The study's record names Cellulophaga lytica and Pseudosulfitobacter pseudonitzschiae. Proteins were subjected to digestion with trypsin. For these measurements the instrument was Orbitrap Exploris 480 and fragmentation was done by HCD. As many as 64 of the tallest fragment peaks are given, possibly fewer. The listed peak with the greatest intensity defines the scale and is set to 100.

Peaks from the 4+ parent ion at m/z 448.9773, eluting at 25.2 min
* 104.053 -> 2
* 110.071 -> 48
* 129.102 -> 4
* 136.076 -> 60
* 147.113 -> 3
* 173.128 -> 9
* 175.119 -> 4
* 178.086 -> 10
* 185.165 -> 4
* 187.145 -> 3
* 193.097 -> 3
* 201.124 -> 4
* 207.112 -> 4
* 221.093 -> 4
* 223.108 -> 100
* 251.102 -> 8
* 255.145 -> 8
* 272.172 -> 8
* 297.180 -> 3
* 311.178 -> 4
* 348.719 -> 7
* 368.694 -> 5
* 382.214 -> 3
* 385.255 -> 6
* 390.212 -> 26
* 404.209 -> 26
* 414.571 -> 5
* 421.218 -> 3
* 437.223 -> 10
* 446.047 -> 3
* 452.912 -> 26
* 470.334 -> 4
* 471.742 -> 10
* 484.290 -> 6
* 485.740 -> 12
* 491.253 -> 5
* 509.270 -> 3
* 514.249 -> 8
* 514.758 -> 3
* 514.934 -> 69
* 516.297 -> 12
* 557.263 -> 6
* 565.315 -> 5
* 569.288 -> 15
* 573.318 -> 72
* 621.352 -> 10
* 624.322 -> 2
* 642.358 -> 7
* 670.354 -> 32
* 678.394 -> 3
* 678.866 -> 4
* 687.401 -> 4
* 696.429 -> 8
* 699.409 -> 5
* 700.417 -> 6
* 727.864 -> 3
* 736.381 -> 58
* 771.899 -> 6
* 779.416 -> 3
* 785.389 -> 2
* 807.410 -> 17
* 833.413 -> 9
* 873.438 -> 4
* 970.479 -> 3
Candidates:
- SYADDRVIHYGMIPR	almost certain, 99%
Chemical formula: C79H121N23O23S; Calculated mass: 1791.8726 Da; Intensity explained: 72%; Protein match: Magnesium chelatase subunit Chll (Celly_2532, F0RIK5); Residues: 161-175; Species: Cellulophaga lytica; Observed mass: 1791.880 Da; Order taken from the database: R6-I8
Explained peaks:
104.05  immonium M
110.07  immonium H
136.08  immonium Y
175.12  y1
193.10  int YG-CO
221.09  int YG
223.11  a2
251.10  b2
255.15  y2-NH3
272.17  y2
368.69  y6 2+
385.26  y3
414.57  y10 3+
437.22  y7 2+
452.91  y11 3+
484.29  int DRVI
491.25  y12 3+
514.93  y13 3+
516.30  y4
569.29  y14 3+
573.32  y5
621.35  y10 2+
670.35  y11-NH3 2+
678.87  y11 2+
727.86  y12-NH3 2+
736.38  y6
771.90  y13 2+
873.44  y7